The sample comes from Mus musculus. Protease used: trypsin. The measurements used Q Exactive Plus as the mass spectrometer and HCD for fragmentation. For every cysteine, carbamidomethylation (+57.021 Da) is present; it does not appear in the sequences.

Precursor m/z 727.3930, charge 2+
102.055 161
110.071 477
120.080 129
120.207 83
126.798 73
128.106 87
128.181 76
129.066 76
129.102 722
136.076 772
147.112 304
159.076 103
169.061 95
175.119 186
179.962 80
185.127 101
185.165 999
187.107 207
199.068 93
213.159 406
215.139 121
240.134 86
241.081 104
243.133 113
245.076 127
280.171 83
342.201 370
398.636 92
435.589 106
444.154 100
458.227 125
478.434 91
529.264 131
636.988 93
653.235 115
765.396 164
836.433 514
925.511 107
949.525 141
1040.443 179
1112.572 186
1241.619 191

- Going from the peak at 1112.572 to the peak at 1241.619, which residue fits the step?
  Observed difference: 129.047. Matching residue: glutamine (Q) with deamidation. Residue mass: 129.043.

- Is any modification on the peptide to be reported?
  Yes, this peptide has deamidation on Q3.

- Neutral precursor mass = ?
  (m/z − 1.00728) × 2 = 1452.771 Da.

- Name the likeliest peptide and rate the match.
  VIQ(deam)YLAHVASSHK
How sure: high

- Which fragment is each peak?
  a2: 185.165
imm Y: 136.076
y1-18: 129.102
y8: 836.433
imm H: 110.071
b2: 213.159
b3: 342.201
y1: 147.112
y11: 1241.619
y10: 1112.572
y7: 765.396
y9: 949.525
int. IQ(deam)-28: 215.139
int. IQ(deam): 243.133
b8: 925.511
int. AS: 159.076
int. LA: 185.127

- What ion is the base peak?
  Peak m/z 185.165 -> a2: the first 2 residues (VI), charge 1+, minus CO.

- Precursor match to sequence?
  The theoretical m/z is 727.3935, which gives an error of -0.7 ppm.

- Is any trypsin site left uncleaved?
  Zero missed sites.

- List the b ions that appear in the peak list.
  b2, b3 and b8.